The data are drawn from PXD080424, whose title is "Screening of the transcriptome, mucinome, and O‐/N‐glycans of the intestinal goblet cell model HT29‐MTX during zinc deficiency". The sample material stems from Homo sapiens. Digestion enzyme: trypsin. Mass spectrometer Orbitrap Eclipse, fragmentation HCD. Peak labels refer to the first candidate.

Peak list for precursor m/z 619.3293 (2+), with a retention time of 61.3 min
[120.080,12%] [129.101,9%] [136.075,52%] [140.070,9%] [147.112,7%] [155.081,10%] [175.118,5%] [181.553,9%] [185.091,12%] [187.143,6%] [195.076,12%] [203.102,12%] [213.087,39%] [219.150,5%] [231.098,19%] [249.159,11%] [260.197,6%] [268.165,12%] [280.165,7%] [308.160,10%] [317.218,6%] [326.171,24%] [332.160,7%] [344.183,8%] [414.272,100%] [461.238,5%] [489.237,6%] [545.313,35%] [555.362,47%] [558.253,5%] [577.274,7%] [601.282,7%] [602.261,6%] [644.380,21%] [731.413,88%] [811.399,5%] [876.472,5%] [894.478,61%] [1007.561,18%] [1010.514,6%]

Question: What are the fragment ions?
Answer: 147.112 y_1 +K, 260.197 y_2 +L, 317.218 y_3 +G, 414.272 y_4 +P, 545.313 y_5 +M, 644.380 y_6 +V, 731.413 y_7 +S, 894.478 y_8 +Y, 1007.561 y_9 +L, 231.098 b_2 +ET, 344.183 b_3 +L, 129.101 y_1-H2O, 876.472 y_8-H2O, 213.087 b_2-H2O, 326.171 b_3-H2O, 489.237 b_4-H2O, 203.102 a_2, 155.081 int PG, 268.165 int PGL, 136.075 imm Y

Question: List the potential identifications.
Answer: ETLYSVMPGLK, probability 0.99

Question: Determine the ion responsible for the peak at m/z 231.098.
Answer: Identity of m/z 231.098: b_2 - the first 2 residues (ET), charge 1+.

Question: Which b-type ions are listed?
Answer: b2 and b3.

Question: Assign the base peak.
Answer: It is y_4 at m/z 414.272: the last 4 residues (PGLK), charge 1+.